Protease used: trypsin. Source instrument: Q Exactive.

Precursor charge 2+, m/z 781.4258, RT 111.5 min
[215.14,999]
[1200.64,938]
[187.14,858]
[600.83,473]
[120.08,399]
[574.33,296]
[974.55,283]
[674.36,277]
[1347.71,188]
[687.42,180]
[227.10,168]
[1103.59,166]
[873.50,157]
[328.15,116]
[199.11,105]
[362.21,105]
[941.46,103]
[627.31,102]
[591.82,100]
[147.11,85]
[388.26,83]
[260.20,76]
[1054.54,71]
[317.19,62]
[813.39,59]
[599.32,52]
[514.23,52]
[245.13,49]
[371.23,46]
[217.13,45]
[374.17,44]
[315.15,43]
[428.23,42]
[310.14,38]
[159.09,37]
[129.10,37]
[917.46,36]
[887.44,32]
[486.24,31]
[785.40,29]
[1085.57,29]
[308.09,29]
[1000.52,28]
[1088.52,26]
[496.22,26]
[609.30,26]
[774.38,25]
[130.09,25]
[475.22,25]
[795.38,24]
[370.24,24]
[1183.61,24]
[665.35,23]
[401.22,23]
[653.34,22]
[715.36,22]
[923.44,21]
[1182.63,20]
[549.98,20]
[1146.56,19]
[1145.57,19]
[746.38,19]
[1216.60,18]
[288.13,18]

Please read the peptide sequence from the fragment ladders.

The precursor m/z of 781.4258 at charge 2+ translates to a neutral mass of 1560.837 Da.

y series, read from the C-terminus, beginning at water plus a proton (19.018):
y1 147.11: +128.09 = K
y2 260.20: +113.09 = L/I
y3 388.26: +128.06 = Q
y4 574.33: +186.07 = W
y5 687.42: +113.09 = L/I
y6 873.50: +186.08 = W
y7 974.55: +101.05 = T
y8 1103.59: +129.04 = E
y9 1200.64: +97.05 = P
y10 1347.71: +147.07 = F
MH+ minus the last y ion: 214.13 = possibly L/I + T (order not shown)

b ladder, read from the N-terminal end, beginning with a proton (1.007):
b2 215.14: +214.13 = possibly L/I + T (order not shown)
b3 362.21: +147.07 = F

These steps get as far as [gap 214.13]FPETWLWQLK, leaving the gaps open. L is written for L/I.

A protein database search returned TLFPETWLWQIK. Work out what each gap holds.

214.13 = TL (calculated 214.132)
Calculated mass 1560.834 Da; observed 1560.837 Da.

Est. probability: 0.99
Annotation: b2 215.14 | y9 1200.64 | a2 187.14 | y9++ 600.83 | imm F 120.08 | y4 574.33 | y7 974.55 | y10++ 674.36 | y10 1347.71 | y5 687.42 | internal-PE 227.10 | y8 1103.59 | y6 873.50 | internal-PET 328.15 | internal-PE-CO 199.11 | b3 362.21 | internal-PETWL 627.31 | y9-H2O++ 591.82 | y1 147.11 | y3 388.26 | y2 260.20 | internal-PETWLW 813.39 | internal-PETW 514.23 | internal-FP 245.13 | y3-NH3 371.23 | internal-FP-CO 217.13 | internal-FPE 374.17 | internal-WQ 315.15 | internal-LWQ 428.23 | internal-PET-H2O 310.14 | imm W 159.09 | y1-H2O 129.10 | y8-H2O 1085.57 | y1-NH3 130.09 | internal-FPET 475.22 | y3-H2O 370.24 | y9-NH3 1183.61 | internal-TWL 401.22 | y9-H2O 1182.63 | internal-TW 288.13